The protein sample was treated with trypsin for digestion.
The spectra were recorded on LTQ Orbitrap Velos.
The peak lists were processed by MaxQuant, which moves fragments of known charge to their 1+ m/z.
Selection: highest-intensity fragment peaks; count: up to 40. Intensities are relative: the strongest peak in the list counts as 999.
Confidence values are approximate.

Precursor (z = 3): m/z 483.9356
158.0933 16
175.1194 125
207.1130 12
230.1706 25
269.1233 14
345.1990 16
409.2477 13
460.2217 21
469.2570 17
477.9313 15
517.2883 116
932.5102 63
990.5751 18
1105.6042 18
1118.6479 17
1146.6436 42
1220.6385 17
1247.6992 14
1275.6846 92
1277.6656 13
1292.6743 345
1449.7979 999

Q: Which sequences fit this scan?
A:
1. (tmt)-DDK(tmt)DTIER (firm, 99%)

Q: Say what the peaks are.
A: 1449.7979 [parent]; 175.1194 [y1]; 517.2883 [b5²⁺]; 1275.6846 [b7]; 932.5102 [b4]; 1146.6436 [b6]; 230.1706 [whole tag]; 460.2217 [b2]; 1105.6042 [y7]; 990.5751 [y6]; 1118.6479 [a6]; 158.0933 [y1-NH3]; 345.1990 [b1]; 477.9313 [parent-H2O³⁺]; 1247.6992 [a7]; 409.2477 [b3²⁺]

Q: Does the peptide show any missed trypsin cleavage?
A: 1, located after K3.

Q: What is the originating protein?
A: Ras-related C3 botulinum toxin substrate 3 (Rac3, P60764), residues 121 to 128.

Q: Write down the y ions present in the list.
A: y1, y6 and y7.

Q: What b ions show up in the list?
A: b1, b2, b3, b4, b5, b6 and b7.